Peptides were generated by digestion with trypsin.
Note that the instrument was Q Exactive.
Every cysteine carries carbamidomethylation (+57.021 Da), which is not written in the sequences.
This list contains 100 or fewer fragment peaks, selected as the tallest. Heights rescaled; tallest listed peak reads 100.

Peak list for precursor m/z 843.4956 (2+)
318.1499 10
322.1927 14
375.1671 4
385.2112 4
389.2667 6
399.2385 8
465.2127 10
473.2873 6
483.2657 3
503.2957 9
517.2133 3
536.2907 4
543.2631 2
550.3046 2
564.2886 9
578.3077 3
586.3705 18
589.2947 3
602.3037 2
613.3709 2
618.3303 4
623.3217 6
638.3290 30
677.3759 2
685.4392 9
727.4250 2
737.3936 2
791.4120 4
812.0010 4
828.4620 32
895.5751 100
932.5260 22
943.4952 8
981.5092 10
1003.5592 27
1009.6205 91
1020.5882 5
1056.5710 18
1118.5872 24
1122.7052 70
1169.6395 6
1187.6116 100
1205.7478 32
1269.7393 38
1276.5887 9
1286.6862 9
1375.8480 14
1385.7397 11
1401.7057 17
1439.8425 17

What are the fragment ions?
473.2873 = y4 | 586.3705 = y5 | 685.4392 = y6 | 895.5751 = y8 | 1009.6205 = y9 | 1122.7052 = y10 | 1269.7393 = y11 | 1439.8425 = y13 | 564.2886 = b5 | 677.3759 = b6 | 791.4120 = b7 | 1205.7478 = y11-CH4SO | 1375.8480 = y13-CH4SO | 399.2385 = b4-H2O | 613.3709 = b6-CH4SO | 536.2907 = a5 | 318.1499 = internal GLM[Oxidation]

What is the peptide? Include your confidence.
VFGLM[Oxidation]INPLVLQGIR (prob. 99%)
Another precursor seems to contribute: NWDTILDPLDQSLR, charge 2, m/z 843.43; its peaks: 503.2957 = y4 | 828.4620 = y7 | 943.4952 = y8 | 1056.5710 = y9 | 1385.7397 = y12